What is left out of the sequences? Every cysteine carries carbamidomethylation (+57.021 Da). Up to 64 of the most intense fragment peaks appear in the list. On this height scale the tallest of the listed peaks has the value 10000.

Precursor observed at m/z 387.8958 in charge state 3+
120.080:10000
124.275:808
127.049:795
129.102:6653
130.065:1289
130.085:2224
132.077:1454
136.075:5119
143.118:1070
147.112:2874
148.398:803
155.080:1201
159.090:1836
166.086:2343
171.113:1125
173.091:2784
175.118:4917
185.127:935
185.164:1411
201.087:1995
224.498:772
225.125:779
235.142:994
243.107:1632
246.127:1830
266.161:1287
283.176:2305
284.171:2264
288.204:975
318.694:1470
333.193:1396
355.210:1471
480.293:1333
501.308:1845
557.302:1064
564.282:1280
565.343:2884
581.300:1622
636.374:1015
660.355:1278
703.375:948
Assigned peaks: y1 = 147.112, y2 = 284.171, y3 = 355.210, y5 = 565.343, y5^2 = 283.176, y6 = 636.374, y6^2 = 318.694, b2 = 243.107, y1-18 = 129.102, y1-17 = 130.085, y2-18 = 266.161
Candidates, best first: {"NQIAVAPLAHK": "99%"}
Mods: none | Elemental formula: C52H88N16O14 | Calculated monoisotopic mass: 1160.6666 Da | Precursor error: -0.9 ppm | Matched intensity: 32% | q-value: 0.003 | Protein match: Non-centrosomal microtubule array protein 1 (noca-1, G5EEK3) | Residues: 455-465 | Species: Caenorhabditis elegans | Measured neutral mass: 1160.666 Da | Residues whose order the peaks leave open: N1-Q2, I3-V5, P7-L8

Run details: Derived from Caenorhabditis elegans. The sample: material: embryos; treatment: heat stress (26 °C); extract: GFP-Trap immunoprecipitation. Proteolysis: trypsin. Instrument: Orbitrap Exploris 480 (fragmentation by HCD).